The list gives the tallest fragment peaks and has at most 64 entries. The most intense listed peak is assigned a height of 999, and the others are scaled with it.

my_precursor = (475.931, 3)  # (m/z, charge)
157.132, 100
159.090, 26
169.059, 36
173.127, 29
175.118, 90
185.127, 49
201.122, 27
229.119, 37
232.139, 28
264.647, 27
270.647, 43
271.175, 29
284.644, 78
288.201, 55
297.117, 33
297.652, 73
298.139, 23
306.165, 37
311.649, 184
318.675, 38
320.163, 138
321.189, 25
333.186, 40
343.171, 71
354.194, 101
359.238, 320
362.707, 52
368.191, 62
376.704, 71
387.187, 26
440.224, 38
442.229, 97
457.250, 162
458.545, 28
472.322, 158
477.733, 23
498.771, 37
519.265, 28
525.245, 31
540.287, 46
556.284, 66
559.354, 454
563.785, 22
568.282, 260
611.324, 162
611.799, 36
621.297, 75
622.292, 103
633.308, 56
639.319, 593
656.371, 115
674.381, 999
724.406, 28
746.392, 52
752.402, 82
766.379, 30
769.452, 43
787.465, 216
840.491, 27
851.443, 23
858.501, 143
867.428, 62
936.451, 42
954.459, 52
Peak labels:
  175.118 y1
  288.201 y2
  359.238 y3
  472.322 y4
  559.354 y5
  674.381 y6
  787.465 y7
  858.501 y8
  343.171 b3
  440.224 b4
  568.282 b5
  284.644 b5++
  639.319 b6
  320.163 b6++
  752.402 b7
  376.704 b7++
  867.428 b8
  954.459 b9
  477.733 b9++
  271.175 y2-NH3
  656.371 y6-H2O
  769.452 y7-H2O
  840.491 y8-H2O
  622.292 b6-NH3
  311.649 b6-NH3++
  368.191 b7-NH3++
  936.451 b9-H2O
  540.287 a5
  611.324 a6
  724.406 a7
  157.132 AL-CO internal
  173.127 SL-CO internal
  185.127 AL internal
  201.122 SL internal
  229.119 LD internal
  387.187 ALDS internal
Putative peptide: GREPQALDSLAIR
How sure: confident, 99%
Modifications: none
Elemental formula: C60H104N20O20
Intensity explained: 79%
Bonds covered: 10 of 12
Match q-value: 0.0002
Precursor neutral mass: 1424.771 Da
Residues whose order the peaks leave open: G1-E3
Probable second peptide in the scan: EGQDIHINWTGR, 3+, precursor 475.90. Ions: y2 232.139, y3 333.186, y4 519.265, y5 633.308, y6 746.392

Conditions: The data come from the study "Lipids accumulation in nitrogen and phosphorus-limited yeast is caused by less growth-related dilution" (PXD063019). The study's record names Yarrowia lipolytica and Rhodotorula toruloides. Sample details: strain: IFO0880; material: cells; method: label-free data-dependent acquisition, Orbitrap Fusion Lumos. Protein cleavage by trypsin. Dissociation method: HCD.